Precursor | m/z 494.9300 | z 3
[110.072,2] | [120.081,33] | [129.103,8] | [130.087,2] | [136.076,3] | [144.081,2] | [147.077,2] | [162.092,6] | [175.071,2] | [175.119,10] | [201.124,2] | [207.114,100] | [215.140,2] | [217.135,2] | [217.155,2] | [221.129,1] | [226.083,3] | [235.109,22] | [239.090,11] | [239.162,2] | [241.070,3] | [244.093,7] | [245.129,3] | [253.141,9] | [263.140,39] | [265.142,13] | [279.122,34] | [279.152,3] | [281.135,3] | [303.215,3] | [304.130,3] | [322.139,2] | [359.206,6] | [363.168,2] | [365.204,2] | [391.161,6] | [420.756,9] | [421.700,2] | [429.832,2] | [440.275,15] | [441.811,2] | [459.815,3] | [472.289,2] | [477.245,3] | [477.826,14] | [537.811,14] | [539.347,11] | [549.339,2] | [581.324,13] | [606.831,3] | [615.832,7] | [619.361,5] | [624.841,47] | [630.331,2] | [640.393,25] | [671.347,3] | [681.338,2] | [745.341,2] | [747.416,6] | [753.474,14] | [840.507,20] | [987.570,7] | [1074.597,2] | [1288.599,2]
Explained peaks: immonium H = 110.072; immonium F = 120.081; int. SS-CO = 147.077; int. SS = 175.071; y1 = 175.119; int. SL = 201.124; a2 = 207.114; int. LT = 215.140; b2 = 235.109; y2 = 303.215; b3-H2O = 304.130; b3 = 322.139; b4-H2O = 391.161; y7(2+) = 420.756; y3 = 440.275; y9(2+) = 537.811; y4 = 539.347; y10(2+) = 581.324; y11-H2O(2+) = 615.832; y11(2+) = 624.841; y5 = 640.393; y6 = 753.474; y7 = 840.507; y8 = 987.570; y9 = 1074.597
Best match: SFSSSFSLTVHKR
Confidence: 99%
Also possible: none in contention
Cleavages seen: 11 of 12
Source protein: Zinc finger protein 558 (ZNF558, Q96NG5)
Taxon: Homo sapiens

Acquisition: Species: Homo sapiens. Protease for the digest: trypsin. Frag. method: HCD.